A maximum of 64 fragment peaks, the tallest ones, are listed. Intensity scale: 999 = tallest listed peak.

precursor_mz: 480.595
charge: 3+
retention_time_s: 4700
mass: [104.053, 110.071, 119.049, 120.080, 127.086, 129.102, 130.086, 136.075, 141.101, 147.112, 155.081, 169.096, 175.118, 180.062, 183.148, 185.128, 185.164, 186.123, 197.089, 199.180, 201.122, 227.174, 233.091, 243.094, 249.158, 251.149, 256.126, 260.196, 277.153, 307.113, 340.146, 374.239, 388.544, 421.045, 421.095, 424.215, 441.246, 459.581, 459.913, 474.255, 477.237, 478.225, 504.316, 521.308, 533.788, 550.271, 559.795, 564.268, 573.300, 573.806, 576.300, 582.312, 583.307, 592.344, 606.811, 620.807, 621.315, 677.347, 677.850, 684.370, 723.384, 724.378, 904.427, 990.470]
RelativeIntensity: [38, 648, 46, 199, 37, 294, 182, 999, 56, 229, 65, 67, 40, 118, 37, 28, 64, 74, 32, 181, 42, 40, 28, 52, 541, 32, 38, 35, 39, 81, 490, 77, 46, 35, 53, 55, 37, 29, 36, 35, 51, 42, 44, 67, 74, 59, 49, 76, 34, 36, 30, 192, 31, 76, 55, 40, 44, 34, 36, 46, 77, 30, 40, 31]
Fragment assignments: 147.11 = y1, 260.20 = y2, 374.24 = y4, 521.31 = y5, 592.34 = y6, 723.38 = y7, 533.79 = y10(2+), 582.31 = y11(2+), 388.54 = y11(3+), 277.15 = b2, 129.10 = y1-H2O, 130.09 = y1-NH3, 573.81 = y11-NH3(2+), 249.16 = a2, 127.09 = internal PG-CO, 155.08 = internal PG, 256.13 = internal PGT, 441.25 = internal PGTK(cam), 104.05 = imm. M, 120.08 = imm. F, 136.08 = imm. Y
Interpretation: YIPGTK(cam)MAFGGLK (confidence 0.70); none of these (confidence 0.30)
Observed mass: 1438.763 Da

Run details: The sample was sourced from Saccharomycopsis capsularis. Recorded for this sample: strain: CBS 5064; material: cells; treatment: sporulation conditions; medium: YM agar; time: 24 days at 25 °C. Proteolytic enzyme: trypsin. Instrument = Q Exactive; fragmentation = HCD.